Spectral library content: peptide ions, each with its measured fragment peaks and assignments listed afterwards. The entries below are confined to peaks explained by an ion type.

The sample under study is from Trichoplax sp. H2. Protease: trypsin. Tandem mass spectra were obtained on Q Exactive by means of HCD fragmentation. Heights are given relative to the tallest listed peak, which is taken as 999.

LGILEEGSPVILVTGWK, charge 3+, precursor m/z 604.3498
-----
84.044;71 (imm. E-H2O)
84.081;90 (imm. K-NH3)
86.096;999 (imm. L/I)
102.055;82 (imm. E)
129.102;124 (y1-H2O)
130.086;48 (y1-NH3)
143.117;25 (a2)
147.112;77 (y1)
159.090;78 (imm. W)
171.112;34 (b2)
284.194;44 (b3)
310.210;27 (internal-PVI)
333.189;44 (y2)
372.173;23 (internal-LEE)
390.211;75 (y3)
491.258;108 (y4)
590.326;102 (y5)
703.409;137 (y6)
781.403;44 (b8-H2O)
799.413;29 (b8)
816.492;125 (y7)
995.533;29 (b10)
-----
How sure: 99%

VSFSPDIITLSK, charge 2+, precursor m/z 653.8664
-----
120.081;999 (imm. F)
129.102;168 (y1-H2O)
130.086;78 (y1-NH3)
147.112;131 (y1)
159.112;291 (a2)
187.107;326 (b2)
234.144;44 (y2)
316.166;131 (b3-H2O)
326.170;119 (internal-PDI)
443.764;242 (y8++)
448.275;125 (y4)
487.283;70 (y9++)
561.360;100 (y5)
886.522;412 (y8)
973.551;212 (y9)
1207.644;41 (y11)
-----
How sure: 99%

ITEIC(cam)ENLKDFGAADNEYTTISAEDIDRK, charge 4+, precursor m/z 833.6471
-----
231.097;180 (internal-TE)
244.093;87 (internal-EN)
290.081;90 (internal-C(cam)E)
303.214;336 (y2)
326.171;469 (b3-H2O)
344.181;277 (b3)
404.123;92 (internal-C(cam)EN)
418.241;100 (y3)
467.236;122 (y8++)
523.779;84 (y9++)
531.324;229 (y4)
574.299;94 (y10++)
624.827;180 (y11++)
646.352;166 (y5)
706.354;181 (y12++)
775.395;203 (y6)
827.902;120 (y14++)
828.405;143 (y14++ 13C)
846.432;244 (y7)
885.421;173 (y15++)
920.929;128 (y16++)
933.463;999 (y8)
956.449;47 (y17++)
959.110;195 (y25+++)
960.938;74 (b17++)
984.958;254 (y18++)
996.803;225 (y26+++)
1039.812;215 (y27+++)
1046.550;266 (y9)
1058.496;114 (y19++)
1073.506;172 (y28+++)
1116.008;181 (y20++)
1147.595;354 (y10)
1180.054;96 (y21++)
1248.642;379 (y11)
1411.709;173 (y12)
-----
How sure: 99%

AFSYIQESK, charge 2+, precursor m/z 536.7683
-----
84.045;161 (imm. E-H2O)
84.081;320 (imm. K-NH3)
86.097;999 (imm. L/I)
101.071;51 (imm. Q)
102.055;52 (imm. E)
120.081;977 (imm. F)
129.102;462 (y1-H2O)
130.086;188 (y1-NH3)
136.075;236 (imm. Y)
147.112;354 (y1)
191.117;671 (a2)
219.113;236 (b2)
223.107;40 (internal-SY-CO)
234.144;120 (y2)
242.150;39 (internal-IQ)
251.101;38 (internal-SY)
258.107;39 (internal-QE)
345.176;50 (y3-H2O)
491.243;41 (y4)
492.252;45 (y8-H2O++)
604.336;200 (y5)
767.394;45 (y6)
854.417;153 (y7)
-----
How sure: 99%

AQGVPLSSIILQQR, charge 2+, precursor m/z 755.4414
-----
158.093;46 (y1-NH3)
175.120;135 (y1)
183.077;59 (b2-NH3)
200.103;418 (b2)
257.125;517 (b3)
328.198;395 (a4)
339.169;44 (b4-NH3)
356.194;131 (b4)
431.239;36 (y3)
657.406;37 (y5)
857.523;34 (y7)
944.553;38 (y8)
1039.620;47 (y9-H2O)
1154.689;999 (y10)
1310.781;43 (y12)
-----
How sure: 99%

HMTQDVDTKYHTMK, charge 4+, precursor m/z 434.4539
-----
129.102;999 (y1-H2O)
130.086;252 (y1-NH3)
136.075;149 (imm. Y)
147.113;300 (y1)
187.107;230 (internal-DV-CO)
212.138;28 (internal-TK-H2O)
215.102;72 (internal-DV)
221.102;23 (internal-HT-H2O)
230.149;115 (internal-TK)
239.113;26 (internal-HT)
241.111;110 (a2)
249.609;36 (b4++)
269.106;753 (b2)
278.153;112 (y2)
301.128;106 (internal-YH)
303.493;25 (y7+++)
307.124;28 (b5++)
352.142;67 (b3-H2O)
361.191;24 (y3-H2O)
370.153;159 (b3)
379.202;168 (y3)
402.176;38 (internal-YHT)
404.211;95 (y6++)
445.729;78 (y7-H2O++)
454.736;298 (y7++)
498.210;66 (b4)
503.243;104 (y8-H2O++)
512.250;131 (y8++)
516.260;103 (y4)
530.269;29 (internal-TKYH)
595.229;29 (b5-H2O)
596.215;89 (b5-NH3)
613.237;426 (b5)
619.300;26 (y10++)
661.306;35 (y5-H2O)
679.325;272 (y5)
807.422;80 (y6)
-----
How sure: 99%